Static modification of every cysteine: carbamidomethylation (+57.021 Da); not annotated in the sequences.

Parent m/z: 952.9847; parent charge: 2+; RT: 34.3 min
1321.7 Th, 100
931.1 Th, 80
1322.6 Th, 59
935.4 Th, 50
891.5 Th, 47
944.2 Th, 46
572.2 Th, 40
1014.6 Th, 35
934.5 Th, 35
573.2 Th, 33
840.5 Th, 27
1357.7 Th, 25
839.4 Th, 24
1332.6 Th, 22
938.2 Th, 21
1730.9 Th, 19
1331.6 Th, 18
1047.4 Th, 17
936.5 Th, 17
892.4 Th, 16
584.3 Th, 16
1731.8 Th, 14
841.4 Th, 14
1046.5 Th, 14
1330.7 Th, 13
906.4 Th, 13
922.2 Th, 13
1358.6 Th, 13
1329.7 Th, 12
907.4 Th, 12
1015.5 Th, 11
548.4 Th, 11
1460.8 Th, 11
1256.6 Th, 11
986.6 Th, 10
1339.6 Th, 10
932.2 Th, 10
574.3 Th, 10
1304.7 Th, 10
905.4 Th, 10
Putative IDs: {"SGPSVRPGFEGGQTPLYR": "90%"}
Molecular formula: C84H129N25O26
Monoisotopic mass: 1903.9541 Da
Precursor error: +0.4 ppm
Matched intensity: 48%
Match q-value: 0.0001
Source protein: Large ribosomal subunit protein uL15/eL18 domain-containing protein (CHLRE_14g612450v5, A0A2K3CXF2)
Location: 73-90
Species: Chlamydomonas reinhardtii
Residues the ladder does not order: S1-R6, P7-E10, G11-Q13, P15-Y17
Fragment annotation:
548.4: y4
891.5: y8
1321.7: y12
584.3: b6
1014.6: b10
1256.6: b13
1357.7: b14
1730.9: b17
1304.7: y12-NH3
1460.8: y13-NH3
1339.6: b14-H2O
1329.7: a14
944.2: precursor-H2O^2
892.4: y8 iso1
1015.5: b10 iso1
1322.6: y12 iso1
1358.6: b14 iso1
1731.8: b17 iso1

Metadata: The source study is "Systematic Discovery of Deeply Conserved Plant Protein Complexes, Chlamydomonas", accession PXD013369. Taxonomy: Chlamydomonas reinhardtii. Sample details: run type: fraction series; material: whole cells; fraction: 50. Cleaved with trypsin. For these spectra the fragmentation method was CID. Expect fragment mass errors of up to 0.5 m/z.